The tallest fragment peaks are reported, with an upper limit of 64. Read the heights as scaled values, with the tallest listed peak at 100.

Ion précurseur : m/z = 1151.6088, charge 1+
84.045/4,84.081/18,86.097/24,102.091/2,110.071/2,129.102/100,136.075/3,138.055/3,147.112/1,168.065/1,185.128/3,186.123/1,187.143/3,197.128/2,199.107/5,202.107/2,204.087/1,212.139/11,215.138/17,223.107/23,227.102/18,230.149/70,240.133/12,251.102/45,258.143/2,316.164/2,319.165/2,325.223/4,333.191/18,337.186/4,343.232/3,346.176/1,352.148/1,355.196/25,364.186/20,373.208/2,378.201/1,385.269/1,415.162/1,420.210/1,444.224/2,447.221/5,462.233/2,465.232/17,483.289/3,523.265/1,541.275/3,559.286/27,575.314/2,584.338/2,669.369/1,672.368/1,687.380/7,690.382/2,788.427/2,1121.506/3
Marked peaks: 333.19: y2 +KW | 462.23: y3 +E | 559.29: y4 +P | 687.38: y5 +K | 788.43: y6 +T | 251.10: b2 +SY | 364.19: b3 +I | 465.23: b4 +T | 690.38: b6 +KP | 444.22: y3-H2O | 541.28: y4-H2O | 669.37: y5-H2O | 447.22: b4-H2O | 575.31: b5-H2O | 672.37: b6-H2O | 223.11: a2 | 325.22: ITK-H2O internal | 337.19: KPE-H2O internal | 343.23: ITK internal | 355.20: KPE internal | 378.20: YIT internal | 483.29: KPEK internal | 84.05: Imm-E-H2O | 84.08: Imm-K-NH3 | 86.10: Imm-L/I | 136.08: Imm-Y
Rank 1: SYITKPEKW
Match probability: 99%
Chemical formula: C55H82N12O15
Error: -0.6 ppm
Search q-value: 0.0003
Species: Homo sapiens
Order taken from the database: S1-Y2, K8-W9

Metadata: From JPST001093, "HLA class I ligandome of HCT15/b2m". The analysed material came from Homo sapiens. Enzyme field: none; sample not digested. MS/MS acquired on Q Exactive.